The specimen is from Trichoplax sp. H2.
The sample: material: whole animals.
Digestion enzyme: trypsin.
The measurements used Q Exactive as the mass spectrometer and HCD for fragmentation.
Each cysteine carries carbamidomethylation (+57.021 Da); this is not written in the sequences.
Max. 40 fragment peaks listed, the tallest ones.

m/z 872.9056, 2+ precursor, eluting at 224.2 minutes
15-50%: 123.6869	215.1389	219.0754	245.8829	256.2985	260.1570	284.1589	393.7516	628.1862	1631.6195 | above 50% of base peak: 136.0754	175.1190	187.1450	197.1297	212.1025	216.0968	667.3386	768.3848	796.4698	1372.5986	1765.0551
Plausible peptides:
1) LTSADTDCITSYLER (prob. 0.90)
Theoretical neutral mass: 1743.7985 Da; Mass error: -1.1 ppm; Share of listed intensity explained: 49%; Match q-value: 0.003; Protein: Uncharacterized protein (TRIADDRAFT_60012, B3S725)
Fragment assignments:
y1 175.1190
y5 667.3386
y6 768.3848
y11 1372.5986
b2 215.1389
b2-H2O 197.1297
b3-H2O 284.1589
a2 187.1450
imm Y 136.0754